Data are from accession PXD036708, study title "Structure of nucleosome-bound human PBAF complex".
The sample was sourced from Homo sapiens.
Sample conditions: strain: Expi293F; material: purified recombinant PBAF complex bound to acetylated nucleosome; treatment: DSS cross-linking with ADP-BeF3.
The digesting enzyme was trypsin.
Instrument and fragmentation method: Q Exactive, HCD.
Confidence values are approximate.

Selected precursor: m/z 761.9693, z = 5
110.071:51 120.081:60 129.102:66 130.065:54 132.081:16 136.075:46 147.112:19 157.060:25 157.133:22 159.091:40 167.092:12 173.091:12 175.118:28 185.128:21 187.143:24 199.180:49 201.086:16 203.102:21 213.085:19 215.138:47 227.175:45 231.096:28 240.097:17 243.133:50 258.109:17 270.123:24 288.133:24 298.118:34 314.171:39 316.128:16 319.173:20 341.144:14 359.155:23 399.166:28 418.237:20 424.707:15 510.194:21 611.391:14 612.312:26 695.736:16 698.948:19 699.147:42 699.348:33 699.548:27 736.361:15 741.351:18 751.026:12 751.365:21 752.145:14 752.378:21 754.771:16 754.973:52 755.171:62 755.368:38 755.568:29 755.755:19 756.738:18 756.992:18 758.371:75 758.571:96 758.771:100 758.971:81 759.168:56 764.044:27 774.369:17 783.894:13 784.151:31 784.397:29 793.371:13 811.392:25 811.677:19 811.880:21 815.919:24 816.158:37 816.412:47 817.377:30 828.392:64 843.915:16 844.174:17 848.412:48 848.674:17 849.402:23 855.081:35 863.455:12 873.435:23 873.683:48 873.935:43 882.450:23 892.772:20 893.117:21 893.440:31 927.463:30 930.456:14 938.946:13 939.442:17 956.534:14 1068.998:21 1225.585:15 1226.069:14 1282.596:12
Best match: EWTEQETLLLLEALEMYKDDWNKVSEH[+57.0215]VGSR
Estimated confidence: probable, 85%
Calculated monoisotopic mass: 3804.8305 Da
Precursor error: -5.4 ppm
Explained intensity: 44%
Bonds covered: 17 of 30
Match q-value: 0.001
Annotated peaks:
- immonium H, 110.071
- immonium Y, 136.075
- immonium W, 159.091
- y1, 175.118
- a2, 288.133
- b2-H2O, 298.118
- int LEA, 314.171
- b2, 316.128
- y3, 319.173
- int TEQ-H2O, 341.144
- int TEQ, 359.155
- b3-H2O, 399.166
- y4, 418.237
- y5, 612.312
- y29(5+), 698.948
- y29(5+) 13C, 699.147
- y29(5+) 13C2, 699.348
- y29(5+) 13C3, 699.548
- y6, 741.351
- parent-H2O(5+), 758.371
- parent-NH3(5+), 758.571
- parent-NH3(5+) 13C, 758.771
- parent-NH3(5+) 13C2, 758.971
- parent-NH3(5+) 13C3, 759.168
- y19(3+), 774.369
- y13(2+), 793.371
- y20(3+), 817.377
- y7, 828.392
- y14-H2O(2+), 848.412
- y21(3+), 855.081
- y22(3+), 892.772
- y8, 927.463
- y23(3+), 930.456
- y15(2+), 938.946
- y15(2+) 13C, 939.442
- y17(2+), 1068.998
- y20(2+), 1225.585
- b20(2+), 1226.069